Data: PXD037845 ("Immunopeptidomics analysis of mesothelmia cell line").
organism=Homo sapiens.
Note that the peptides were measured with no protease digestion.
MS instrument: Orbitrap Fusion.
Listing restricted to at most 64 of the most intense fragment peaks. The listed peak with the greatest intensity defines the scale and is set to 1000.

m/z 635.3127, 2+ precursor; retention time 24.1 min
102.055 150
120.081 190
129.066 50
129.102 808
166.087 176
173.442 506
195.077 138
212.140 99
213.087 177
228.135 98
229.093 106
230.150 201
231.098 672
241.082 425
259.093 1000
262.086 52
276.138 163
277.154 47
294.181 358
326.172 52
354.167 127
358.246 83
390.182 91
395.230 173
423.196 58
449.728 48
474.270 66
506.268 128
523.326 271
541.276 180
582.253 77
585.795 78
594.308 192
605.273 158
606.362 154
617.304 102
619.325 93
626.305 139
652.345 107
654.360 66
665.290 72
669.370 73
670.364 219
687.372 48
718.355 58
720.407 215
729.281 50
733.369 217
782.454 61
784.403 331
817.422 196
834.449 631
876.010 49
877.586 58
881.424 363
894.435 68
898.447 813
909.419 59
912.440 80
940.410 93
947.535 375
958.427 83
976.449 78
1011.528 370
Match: EEINNM(ox)KTKF
Posterior probability: 99%
Modifications: oxidation on M6; Formula: C54H88N14O19S; Bonds covered: 8 of 9; From protein: BRCA1-associated protein (BRAP, Q7Z569); Location: 436-445; Observed mass: 1268.611 Da
Fragment ions:
102.06 a1
120.08 F immonium
166.09 y1
212.14 internal-KT-H2O
228.14 internal-IN
229.09 internal-NN
230.15 internal-KT
231.10 a2
241.08 b2-H2O
259.09 b2
262.09 internal-NM(ox)
276.14 internal-M(ox)K
277.15 y2-NH3
294.18 y2
354.17 b3-H2O
358.25 internal-KTK
390.18 internal-NM(ox)K
395.23 y3
449.73 y7^2+
474.27 y8-CH4SO^2+
506.27 y8^2+
523.33 y4
582.25 b5-H2O
606.36 y5-CH4SO
626.31 p-H2O^2+
652.35 y5-H2O
670.36 y5
720.41 y6-CH4SO
729.28 b6-H2O
784.40 y6
834.45 y7-CH4SO
881.42 y7-NH3
898.45 y7
912.44 b8-CH4SO
947.54 y8-CH4SO
958.43 b8-H2O
976.45 b8
1011.53 y8